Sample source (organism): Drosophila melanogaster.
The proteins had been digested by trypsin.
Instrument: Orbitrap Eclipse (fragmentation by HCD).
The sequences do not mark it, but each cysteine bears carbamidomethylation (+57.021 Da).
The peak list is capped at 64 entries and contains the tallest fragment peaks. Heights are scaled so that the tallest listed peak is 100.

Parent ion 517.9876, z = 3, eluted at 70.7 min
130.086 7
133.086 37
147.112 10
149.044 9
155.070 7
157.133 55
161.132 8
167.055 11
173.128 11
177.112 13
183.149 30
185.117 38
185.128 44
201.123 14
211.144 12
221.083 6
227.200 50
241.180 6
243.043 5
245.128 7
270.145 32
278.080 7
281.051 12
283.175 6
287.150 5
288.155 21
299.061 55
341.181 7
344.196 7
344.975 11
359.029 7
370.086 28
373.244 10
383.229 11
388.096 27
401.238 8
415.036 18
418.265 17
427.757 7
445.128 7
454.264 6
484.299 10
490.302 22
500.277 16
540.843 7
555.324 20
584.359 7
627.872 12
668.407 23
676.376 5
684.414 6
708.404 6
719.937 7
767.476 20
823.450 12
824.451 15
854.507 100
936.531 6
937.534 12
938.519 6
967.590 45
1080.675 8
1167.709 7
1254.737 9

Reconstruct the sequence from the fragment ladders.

Since the precursor at m/z 517.9876 has charge 3+, its neutral mass is 1550.941 Da.

y series, reading in from the C-terminus, initial value water plus a proton (19.018):
y1 147.112: +128.094 = K
y 418.265: +271.153 = a gap, left open
y 555.324: +137.059 = H
y 668.407: +113.083 = L/I
y 767.476: +99.069 = V
y 854.507: +87.031 = S
y 967.590: +113.083 = L/I
y 1080.675: +113.085 = L/I
y 1167.709: +87.034 = S
y 1254.737: +87.028 = S
From the last y ion up to MH+: 297.21 = a gap, left open

These singly charged ions give only part of the sequence: <297.21>SSLLSVLH<271.153>K. Mass does not tell L from I, so L stands for either.

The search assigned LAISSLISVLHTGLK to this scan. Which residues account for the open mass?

297.21: LAI, 297.205 by calculation
271.153: TGL, 271.153 by calculation
Total: 1550.940 Da calculated, 1550.941 Da from the precursor.

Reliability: very strong, 99%
Peak assignments: 854.507: y8, 157.133: a2, 967.590: y9, 185.128: b2, 270.145: int ISS-H2O, 668.407: y6, 288.155: int ISS, 555.324: y5, 767.476: y7, 418.265: y4, 201.123: y4-NH3++, 627.872: y12++, 147.112: y1, 484.299: y9++, 1254.737: y12, 1080.675: y10, 401.238: y4-NH3, 1167.709: y11, 427.757: y8++, 130.086: y1-NH3, 540.843: y10++, 584.359: y11++, 719.937: y14++, 684.414: y13++, 454.264: b5-H2O